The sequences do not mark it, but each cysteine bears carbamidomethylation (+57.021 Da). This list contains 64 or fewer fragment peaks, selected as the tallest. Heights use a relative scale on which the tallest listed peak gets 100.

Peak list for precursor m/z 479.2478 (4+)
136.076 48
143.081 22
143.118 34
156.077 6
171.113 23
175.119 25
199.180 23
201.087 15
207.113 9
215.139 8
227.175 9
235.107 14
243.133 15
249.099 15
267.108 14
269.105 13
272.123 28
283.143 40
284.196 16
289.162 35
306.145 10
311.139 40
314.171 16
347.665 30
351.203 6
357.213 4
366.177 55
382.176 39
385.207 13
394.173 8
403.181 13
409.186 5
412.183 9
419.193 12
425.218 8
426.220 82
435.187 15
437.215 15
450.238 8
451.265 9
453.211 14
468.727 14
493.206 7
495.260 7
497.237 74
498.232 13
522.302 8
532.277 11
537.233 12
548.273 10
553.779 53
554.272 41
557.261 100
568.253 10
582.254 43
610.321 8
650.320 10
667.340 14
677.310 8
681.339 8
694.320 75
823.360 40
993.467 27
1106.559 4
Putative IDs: {"FYAAEIILGLEHMHNR": "99%"}
PTMs: none
Chemical formula: C87H132N24O23S
Monoisotopic mass: 1912.9618 Da
Bonds covered: 14 of 15
Order not fixed by the main ion series: F1-Y2
Ion assignments: {"175.12": "y1", "289.16": "y2", "426.22": "y3", "557.26": "y4", "694.32": "y5", "347.67": "y5^2", "823.36": "y6", "412.18": "y6^2", "468.73": "y7^2", "993.47": "y8", "497.24": "y8^2", "1106.56": "y9", "553.78": "y9^2", "610.32": "y10^2", "311.14": "b2", "382.18": "b3", "453.21": "b4", "582.25": "b5", "403.18": "y6-18^2", "283.14": "a2", "425.22": "a4", "143.08": "AA internal", "143.12": "LG-28 internal", "171.11": "LG internal", "199.18": "II-28 internal", "201.09": "AE internal", "207.11": "YA-28 internal", "215.14": "EI-28 internal", "227.18": "II internal", "235.11": "YA internal", "243.13": "EI internal", "249.10": "EH-18 internal", "267.11": "EH internal", "269.11": "HM internal", "272.12": "AAE internal", "284.20": "ILG internal", "306.15": "YAA internal", "314.17": "AEI internal", "385.21": "AAEI internal", "435.19": "YAAE internal", "437.22": "GLEH internal", "136.08": "immonium Y"}

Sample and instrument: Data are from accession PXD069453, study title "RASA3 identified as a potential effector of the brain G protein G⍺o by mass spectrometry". Species: Mus musculus. Conditions of this sample: material: whole brain lysate immunoprecipitate; treatment: anti-Gαo IP, GTPγS; dose: 100 µM nucleotide; extract: gel plug in-gel tryptic digest. For digestion, trypsin was used. Recorded with HCD fragmentation (instrument: Q Exactive Plus).